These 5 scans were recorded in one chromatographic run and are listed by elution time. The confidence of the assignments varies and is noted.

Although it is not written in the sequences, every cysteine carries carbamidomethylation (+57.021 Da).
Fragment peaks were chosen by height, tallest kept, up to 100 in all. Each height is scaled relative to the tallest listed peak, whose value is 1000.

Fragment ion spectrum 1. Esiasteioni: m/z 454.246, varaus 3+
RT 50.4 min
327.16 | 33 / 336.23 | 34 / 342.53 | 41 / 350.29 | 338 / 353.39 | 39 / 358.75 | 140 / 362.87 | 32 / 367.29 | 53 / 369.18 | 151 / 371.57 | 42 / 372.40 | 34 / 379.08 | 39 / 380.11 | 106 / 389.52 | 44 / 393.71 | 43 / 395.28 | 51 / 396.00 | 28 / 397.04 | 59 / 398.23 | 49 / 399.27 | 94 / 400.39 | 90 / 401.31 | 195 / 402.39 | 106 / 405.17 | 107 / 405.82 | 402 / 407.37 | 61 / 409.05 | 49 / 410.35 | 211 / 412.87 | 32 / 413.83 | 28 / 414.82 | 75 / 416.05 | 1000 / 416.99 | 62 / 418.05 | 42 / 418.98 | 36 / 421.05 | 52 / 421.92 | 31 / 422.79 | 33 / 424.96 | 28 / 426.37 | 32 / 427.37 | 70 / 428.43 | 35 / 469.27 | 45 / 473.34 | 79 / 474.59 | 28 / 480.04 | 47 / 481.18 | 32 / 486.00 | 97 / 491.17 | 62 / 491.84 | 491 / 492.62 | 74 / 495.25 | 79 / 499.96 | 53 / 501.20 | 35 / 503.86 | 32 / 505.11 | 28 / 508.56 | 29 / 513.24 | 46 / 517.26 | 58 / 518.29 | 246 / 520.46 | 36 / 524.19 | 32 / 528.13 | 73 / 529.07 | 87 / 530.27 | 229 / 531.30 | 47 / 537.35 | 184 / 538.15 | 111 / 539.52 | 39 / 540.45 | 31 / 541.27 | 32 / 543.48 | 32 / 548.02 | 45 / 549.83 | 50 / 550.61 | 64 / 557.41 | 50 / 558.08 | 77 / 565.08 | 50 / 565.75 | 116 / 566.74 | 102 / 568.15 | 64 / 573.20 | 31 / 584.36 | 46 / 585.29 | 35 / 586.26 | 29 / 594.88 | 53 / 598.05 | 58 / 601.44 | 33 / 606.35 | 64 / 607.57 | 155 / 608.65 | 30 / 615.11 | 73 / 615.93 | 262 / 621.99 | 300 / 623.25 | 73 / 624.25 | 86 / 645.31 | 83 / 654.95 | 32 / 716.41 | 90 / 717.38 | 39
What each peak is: y6 at 530.27, y7 +W at 716.41, b6 at 645.31, b11(2+) at 565.75, b10(2+) or y10(2+) at 537.35, y6 M+1 at 531.30, y7 M+1 at 717.38
Best match: DGDKTKWGGKGVL (high, 99%)
Modified residues: none | Bond coverage: 3 of 12 | From protein: Enolase 1-1 (eno101, P40370) | Measured neutral mass: 1359.716 Da | Order not fixed by the main ion series: D1-K6, G8-G11, V12-L13

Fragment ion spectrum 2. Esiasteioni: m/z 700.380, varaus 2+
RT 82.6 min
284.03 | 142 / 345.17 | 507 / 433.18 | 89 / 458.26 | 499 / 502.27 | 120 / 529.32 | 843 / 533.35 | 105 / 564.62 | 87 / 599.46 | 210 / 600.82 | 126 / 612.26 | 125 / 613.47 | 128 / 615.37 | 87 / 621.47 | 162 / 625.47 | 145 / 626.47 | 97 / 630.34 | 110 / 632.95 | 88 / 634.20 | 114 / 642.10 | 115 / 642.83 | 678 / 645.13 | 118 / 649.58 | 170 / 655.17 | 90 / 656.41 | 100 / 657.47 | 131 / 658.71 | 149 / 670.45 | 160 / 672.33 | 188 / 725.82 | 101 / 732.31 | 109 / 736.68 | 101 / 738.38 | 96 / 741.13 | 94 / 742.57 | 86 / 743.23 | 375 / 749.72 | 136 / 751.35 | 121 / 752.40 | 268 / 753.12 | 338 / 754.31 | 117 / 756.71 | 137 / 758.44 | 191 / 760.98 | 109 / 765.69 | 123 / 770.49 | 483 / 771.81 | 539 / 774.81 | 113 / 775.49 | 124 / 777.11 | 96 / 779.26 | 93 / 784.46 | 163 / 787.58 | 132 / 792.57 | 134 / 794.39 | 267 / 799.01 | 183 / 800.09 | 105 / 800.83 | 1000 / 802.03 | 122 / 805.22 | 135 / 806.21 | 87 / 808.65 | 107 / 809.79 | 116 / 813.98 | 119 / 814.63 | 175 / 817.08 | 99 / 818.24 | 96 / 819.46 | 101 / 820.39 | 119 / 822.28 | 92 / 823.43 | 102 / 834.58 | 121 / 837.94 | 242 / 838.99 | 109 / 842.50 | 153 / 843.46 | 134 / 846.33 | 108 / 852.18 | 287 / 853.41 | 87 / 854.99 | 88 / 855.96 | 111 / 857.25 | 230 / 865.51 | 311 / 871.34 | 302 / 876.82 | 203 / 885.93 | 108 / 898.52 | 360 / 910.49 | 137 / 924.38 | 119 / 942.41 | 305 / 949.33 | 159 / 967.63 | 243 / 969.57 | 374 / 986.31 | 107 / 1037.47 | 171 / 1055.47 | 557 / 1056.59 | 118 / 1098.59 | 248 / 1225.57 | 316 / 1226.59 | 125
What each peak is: y3 +GLR at 345.17, y4 +L at 458.26, y5 +A at 529.32, y7 +QI at 770.49, y8 +Q at 898.52, y9 +A at 969.57, y10 +Q[+0.9840] at 1098.59, y11(2+) +V at 599.46, y12(2+) +S at 642.83, b5 at 502.27, b8 +QQI at 871.34, b9 +A at 942.41, b10 +L at 1055.47, b12 +GL at 1225.57, b3-H2O at 284.03, b6-H2O at 612.26, b9-H2O at 924.38, b10-H2O at 1037.47, b10 M+1 at 1056.59, b12 M+1 at 1226.59
Best match: DSVQ[+0.9840]AQQIALGLR (high, 99%)
Modified residues: deamidation on Q4 | Bond coverage: 10 of 12 | From protein: Probable 5-methyltetrahydropteroyltriglutamate--homocysteine methyltransferase (met26, Q9UT19) | Measured neutral mass: 1398.745 Da | Order not fixed by the main ion series: Q7-I8, G11-L12

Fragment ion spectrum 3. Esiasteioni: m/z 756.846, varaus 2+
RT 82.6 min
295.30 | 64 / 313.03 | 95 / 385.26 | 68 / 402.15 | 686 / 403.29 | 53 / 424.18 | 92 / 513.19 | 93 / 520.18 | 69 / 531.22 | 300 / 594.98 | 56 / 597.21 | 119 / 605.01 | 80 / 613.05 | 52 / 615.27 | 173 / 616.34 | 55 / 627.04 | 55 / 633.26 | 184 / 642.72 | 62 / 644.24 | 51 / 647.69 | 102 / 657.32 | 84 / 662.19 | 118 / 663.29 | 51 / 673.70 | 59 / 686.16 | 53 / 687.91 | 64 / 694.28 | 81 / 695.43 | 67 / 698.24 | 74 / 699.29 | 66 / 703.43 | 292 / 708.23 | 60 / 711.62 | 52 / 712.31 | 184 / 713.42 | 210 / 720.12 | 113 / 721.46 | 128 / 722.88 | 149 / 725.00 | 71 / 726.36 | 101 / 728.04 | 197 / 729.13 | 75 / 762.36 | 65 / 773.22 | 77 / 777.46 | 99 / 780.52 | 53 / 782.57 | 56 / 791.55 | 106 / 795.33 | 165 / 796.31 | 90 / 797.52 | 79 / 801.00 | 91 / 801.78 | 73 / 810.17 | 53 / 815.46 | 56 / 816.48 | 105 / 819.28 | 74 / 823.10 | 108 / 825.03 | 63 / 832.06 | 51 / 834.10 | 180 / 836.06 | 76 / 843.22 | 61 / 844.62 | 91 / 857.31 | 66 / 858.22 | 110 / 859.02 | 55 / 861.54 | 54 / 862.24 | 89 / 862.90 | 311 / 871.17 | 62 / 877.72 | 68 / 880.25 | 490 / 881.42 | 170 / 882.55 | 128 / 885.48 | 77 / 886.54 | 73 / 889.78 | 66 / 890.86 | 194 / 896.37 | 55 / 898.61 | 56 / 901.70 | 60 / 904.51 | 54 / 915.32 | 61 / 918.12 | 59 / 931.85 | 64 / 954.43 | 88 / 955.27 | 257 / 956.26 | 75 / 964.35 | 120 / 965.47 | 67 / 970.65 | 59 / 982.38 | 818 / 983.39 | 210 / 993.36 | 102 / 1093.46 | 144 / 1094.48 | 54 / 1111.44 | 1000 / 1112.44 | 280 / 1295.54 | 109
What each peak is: y4 at 402.15, y5 +E at 531.22, y6 +Y at 694.28, y8 +EG at 880.25, y9 +I at 993.36, b4 at 520.18, b5 +I at 633.26, b6 +E at 762.36, b7 +G at 819.28, b8 +Y at 982.38, b9 +E at 1111.44, b11 +PS at 1295.54, b12(2+) +Q at 712.31, y5-H2O at 513.19, b5-H2O at 615.27, b8-H2O at 964.35, b9-H2O at 1093.46, a8 at 954.43, y4 M+1 at 403.29, y8 M+1 at 881.42, b8 M+1 at 983.39, b9 M+1 at 1112.44
Best match: [+42.0106]-DKSFIEGYEPSQA (low, 50%)
Measured neutral mass: 1511.677 Da

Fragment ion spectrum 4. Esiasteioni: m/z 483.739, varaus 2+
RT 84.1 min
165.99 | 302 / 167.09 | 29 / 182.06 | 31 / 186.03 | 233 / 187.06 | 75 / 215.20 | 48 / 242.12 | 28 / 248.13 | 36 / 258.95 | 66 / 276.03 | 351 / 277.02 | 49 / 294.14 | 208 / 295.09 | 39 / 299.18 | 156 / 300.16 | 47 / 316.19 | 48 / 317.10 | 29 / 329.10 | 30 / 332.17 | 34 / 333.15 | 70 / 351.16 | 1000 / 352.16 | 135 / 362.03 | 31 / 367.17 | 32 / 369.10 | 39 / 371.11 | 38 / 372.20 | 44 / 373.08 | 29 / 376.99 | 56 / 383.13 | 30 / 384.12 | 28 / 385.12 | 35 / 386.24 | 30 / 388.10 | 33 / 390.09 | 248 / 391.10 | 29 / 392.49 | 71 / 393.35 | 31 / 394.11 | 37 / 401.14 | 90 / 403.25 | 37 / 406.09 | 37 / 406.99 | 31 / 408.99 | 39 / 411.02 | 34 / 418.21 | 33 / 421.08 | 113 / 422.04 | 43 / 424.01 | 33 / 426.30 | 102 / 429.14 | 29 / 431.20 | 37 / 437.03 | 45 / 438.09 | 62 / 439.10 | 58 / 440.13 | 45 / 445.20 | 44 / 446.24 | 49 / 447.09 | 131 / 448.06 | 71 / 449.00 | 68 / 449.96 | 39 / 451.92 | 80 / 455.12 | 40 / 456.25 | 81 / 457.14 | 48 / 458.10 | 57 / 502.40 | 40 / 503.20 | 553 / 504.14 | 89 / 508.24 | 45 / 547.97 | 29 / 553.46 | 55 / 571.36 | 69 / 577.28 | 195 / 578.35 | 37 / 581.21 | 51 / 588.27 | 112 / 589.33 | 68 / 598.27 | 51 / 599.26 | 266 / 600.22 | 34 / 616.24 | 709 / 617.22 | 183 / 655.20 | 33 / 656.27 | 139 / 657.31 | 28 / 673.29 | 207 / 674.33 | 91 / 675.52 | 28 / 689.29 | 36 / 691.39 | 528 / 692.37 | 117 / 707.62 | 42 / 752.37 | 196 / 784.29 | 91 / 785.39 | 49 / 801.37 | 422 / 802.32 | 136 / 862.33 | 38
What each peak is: y1 +F at 165.99, y2 +K at 294.14, y3 +G at 351.16, y5 +LL at 577.28, y6 +N at 691.39, y7(2+) +C at 426.30, b2 +DC at 276.03, b3 +N at 390.09, b4 +L at 503.20, b5 +L at 616.24, b6 +G at 673.29, b7 +K at 801.37, b7(2+) at 401.14, y3-H2O at 333.15, b5-H2O at 598.27, b5-NH3 at 599.26, b6-H2O at 655.20, b6-NH3 at 656.27, b7-NH3 at 784.29, a2 at 248.13, a3 at 362.03, a5 at 588.27, y3 M+1 at 352.16, b3 M+1 at 391.10, b4 M+1 at 504.14, y5 M+1 at 578.35, b5-NH3 M+1 at 600.22, b5 M+1 at 617.22, b6-NH3 M+1 at 657.31, y6 M+1 at 692.37, b7-NH3 M+1 at 785.39, b7 M+1 at 802.32
Best match: DCNLLGKF (high, 99%)
Modified residues: only the fixed ones | Bond coverage: 7 of 7 | Measured neutral mass: 965.463 Da | Order not fixed by the main ion series: none

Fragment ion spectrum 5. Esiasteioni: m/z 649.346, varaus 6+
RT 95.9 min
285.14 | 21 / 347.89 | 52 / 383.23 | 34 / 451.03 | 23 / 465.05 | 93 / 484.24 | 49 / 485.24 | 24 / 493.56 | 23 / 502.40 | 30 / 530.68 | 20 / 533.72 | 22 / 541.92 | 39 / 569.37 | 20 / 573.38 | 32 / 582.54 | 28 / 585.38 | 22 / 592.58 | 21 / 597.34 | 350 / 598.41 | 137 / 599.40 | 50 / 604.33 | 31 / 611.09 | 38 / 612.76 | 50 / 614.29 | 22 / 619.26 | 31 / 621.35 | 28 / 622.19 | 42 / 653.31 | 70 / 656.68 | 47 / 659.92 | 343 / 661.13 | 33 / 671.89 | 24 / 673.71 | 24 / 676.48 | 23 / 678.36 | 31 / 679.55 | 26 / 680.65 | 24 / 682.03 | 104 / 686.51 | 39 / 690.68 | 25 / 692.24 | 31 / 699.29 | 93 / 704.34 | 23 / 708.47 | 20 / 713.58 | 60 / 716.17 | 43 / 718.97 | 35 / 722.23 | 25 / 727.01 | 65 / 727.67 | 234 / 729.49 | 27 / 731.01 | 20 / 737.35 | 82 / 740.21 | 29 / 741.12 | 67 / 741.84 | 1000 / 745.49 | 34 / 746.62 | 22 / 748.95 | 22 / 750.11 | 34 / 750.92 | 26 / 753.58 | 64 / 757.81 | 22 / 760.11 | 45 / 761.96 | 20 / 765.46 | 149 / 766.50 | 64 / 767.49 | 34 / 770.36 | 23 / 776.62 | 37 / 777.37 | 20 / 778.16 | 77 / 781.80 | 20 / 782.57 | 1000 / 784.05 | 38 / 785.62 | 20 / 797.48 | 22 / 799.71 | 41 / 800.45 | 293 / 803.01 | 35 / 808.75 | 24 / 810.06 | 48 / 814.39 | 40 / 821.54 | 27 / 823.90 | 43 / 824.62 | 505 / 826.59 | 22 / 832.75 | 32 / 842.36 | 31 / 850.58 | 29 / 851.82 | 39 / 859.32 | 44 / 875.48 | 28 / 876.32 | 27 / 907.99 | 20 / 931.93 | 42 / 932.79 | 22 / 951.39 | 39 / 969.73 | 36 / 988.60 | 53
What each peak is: y5 at 573.38, y6 +L at 686.51, b5 at 597.34, b7 +PA at 765.46, y7-NH3 at 782.57, a7 at 737.35, b8(2+) or y8(2+) at 465.05, b5 M+1 at 598.41, b7 M+1 at 766.50
Best match: DRVLLPAYGGSNIKVGEEEYSLYRDHELLAIIKE via the M+1 peak (high, 98%)
Modified residues: none | Bond coverage: 4 of 33 | From protein: 10 kDa heat shock protein, mitochondrial (hsp10, O59804) | Measured neutral mass: 3890.032 Da (M+1 peak) | Order not fixed by the main ion series: D1-L5, P6-A7, Y8-L28, A30-E34

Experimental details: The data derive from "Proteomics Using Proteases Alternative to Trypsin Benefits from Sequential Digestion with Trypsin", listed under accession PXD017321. The sample comes from Schizosaccharomyces pombe OY26. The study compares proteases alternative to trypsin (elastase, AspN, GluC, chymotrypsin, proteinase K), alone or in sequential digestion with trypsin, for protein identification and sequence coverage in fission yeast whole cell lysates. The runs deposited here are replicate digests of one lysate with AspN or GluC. The sample: strain: oy26; material: whole cell lysate; extract: in-gel digest with AspN. The protein sample was treated with Asp-N for digestion. The mass spectrometer used was LTQ Orbitrap Elite, with CID as the fragmentation method. The fragment scans are low resolution (about ±0.5 m/z).